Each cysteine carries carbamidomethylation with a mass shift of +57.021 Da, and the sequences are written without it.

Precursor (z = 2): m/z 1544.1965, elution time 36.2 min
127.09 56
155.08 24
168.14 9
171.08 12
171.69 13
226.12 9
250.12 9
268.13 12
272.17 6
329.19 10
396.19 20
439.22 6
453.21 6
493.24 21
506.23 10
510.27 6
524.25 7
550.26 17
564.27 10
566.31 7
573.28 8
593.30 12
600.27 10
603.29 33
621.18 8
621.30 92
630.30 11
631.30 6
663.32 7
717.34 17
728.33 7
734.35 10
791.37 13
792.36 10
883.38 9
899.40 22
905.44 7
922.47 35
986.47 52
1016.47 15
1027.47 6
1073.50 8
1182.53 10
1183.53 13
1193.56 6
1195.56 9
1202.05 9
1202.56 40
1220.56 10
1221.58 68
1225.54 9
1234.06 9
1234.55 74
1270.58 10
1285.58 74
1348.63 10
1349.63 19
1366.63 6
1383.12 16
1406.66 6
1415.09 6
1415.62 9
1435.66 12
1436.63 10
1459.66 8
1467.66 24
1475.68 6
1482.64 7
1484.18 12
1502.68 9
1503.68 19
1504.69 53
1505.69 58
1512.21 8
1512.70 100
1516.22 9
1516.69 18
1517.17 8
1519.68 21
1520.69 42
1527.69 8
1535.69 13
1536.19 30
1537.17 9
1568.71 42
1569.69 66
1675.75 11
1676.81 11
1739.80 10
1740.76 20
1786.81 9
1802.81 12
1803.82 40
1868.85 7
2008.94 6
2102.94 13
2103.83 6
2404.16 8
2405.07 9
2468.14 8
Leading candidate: GPP(ox)GPAGAP(ox)GPQGFQGNPGEP(ox)GEP(ox)GVSGPM(ox)GPR
Probability: 35%
Could also be: GPP(ox)GPAGAP(ox)GPQGFQGNPGEP(ox)GEP(ox)GVSGP(ox)MGPR (prob. 35%)
Measured neutral mass: 3086.378 Da
Peak assignments (top candidate): 127.09 [a2]; 155.08 [b2]; 226.12 [internal GPA]; 250.12 [b3-H2O]; 268.13 [b3]; 272.17 [y2]; 329.19 [y3]; 396.19 [internal P(ox)GPQ]; 453.21 [internal P(ox)GPQG]; 493.24 [b6]; 550.26 [b7]; 566.31 [y6-CH4SO]; 573.28 [y5]; 593.30 [a8]; 600.27 [internal P(ox)GPQGF]; 603.29 [b8-H2O]; 621.30 [b8]; 630.30 [y6]; 717.34 [y7]; 734.35 [b9]; 791.37 [b10]; 922.47 [y10-CH4SO]; 986.47 [y10]; 1016.47 [b12]; 1027.47 [y21-H2O^2]; 1073.50 [b13]; 1202.05 [y25-CH4SO^2]; 1202.56 [b14-H2O]; 1220.56 [b14]; 1221.58 [y13-CH4SO]; 1225.54 [y25-NH3^2]; 1234.06 [y25^2]; 1285.58 [y13]; 1348.63 [b15]; 1502.68 [b17-NH3]; 1504.69 [y16-CH4SO]; 1505.69 [y16-CH4SO M+1]; 1519.68 [b17]; 1535.69 [p-NH3^2]; 1536.19 [p-NH3^2 M+1]; 1568.71 [y16]; 1739.80 [y18]; 1802.81 [b20]; 1803.82 [y19-CH4SO]

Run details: The origin of the sample is Homo sapiens. Sample conditions: material: intervertebral disc; clinical group: degenerative disc disease. Digestion of the proteins employed trypsin. The fragmentation method was HCD, and the measurements were made on Q Exactive HF.